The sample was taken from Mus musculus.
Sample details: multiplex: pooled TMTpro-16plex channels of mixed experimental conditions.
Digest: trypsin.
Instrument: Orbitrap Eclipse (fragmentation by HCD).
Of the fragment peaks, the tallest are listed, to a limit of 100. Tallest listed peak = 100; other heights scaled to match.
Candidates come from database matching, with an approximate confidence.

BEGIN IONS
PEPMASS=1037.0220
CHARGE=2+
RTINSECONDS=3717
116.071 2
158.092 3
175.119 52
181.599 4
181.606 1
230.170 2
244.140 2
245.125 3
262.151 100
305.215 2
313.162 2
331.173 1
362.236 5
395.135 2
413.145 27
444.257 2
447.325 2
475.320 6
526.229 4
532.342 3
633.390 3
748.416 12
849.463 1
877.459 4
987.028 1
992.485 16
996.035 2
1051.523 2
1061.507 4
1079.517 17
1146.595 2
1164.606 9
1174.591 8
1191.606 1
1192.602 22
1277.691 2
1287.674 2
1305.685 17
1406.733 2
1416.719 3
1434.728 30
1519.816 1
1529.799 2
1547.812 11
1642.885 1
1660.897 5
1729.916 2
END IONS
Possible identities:
1. (+304.21)-GLGTDEDSLIEIIC(+47.98)SR [0.90]
Modifications: a TMTpro tag on the N-terminus and trioxidation on C14 | Formula: C79[13C]7H146N20[15N]2O34S | Monoisotopic mass: 2072.0268 Da | Mass error: +1.3 ppm | Share of listed intensity explained: 95% | Protein: Annexin A2 (Anxa2, P07356) | Residues: 120-135 | Order taken from the database: none
Annotated peaks: y(1) at 175.119, y(2) at 262.151, y(3) at 413.145, y(4) at 526.229, b(1) at 362.236, b(2) at 475.320, b(3) at 532.342, b(4) at 633.390, b(5) at 748.416, b(6) at 877.459, b(7) at 992.485, b(8) at 1079.517, b(9) at 1192.602, b(10) at 1305.685, b(11) at 1434.728, b(12) at 1547.812, b(13) at 1660.897, y(1)-NH3 at 158.092, y(2)-H2O at 244.140, y(2)-NH3 at 245.125, y(3)-H2O at 395.135, b(8)-H2O at 1061.507, b(9)-H2O at 1174.591, b(10)-H2O at 1287.674, b(11)-H2O at 1416.719, b(12)-H2O at 1529.799, b(13)-H2O at 1642.885, a(2) at 447.325, a(6) at 849.463, a(8) at 1051.523, a(9) at 1164.606, a(10) at 1277.691, a(11) at 1406.733, a(12) at 1519.816, cleaved tag at 305.215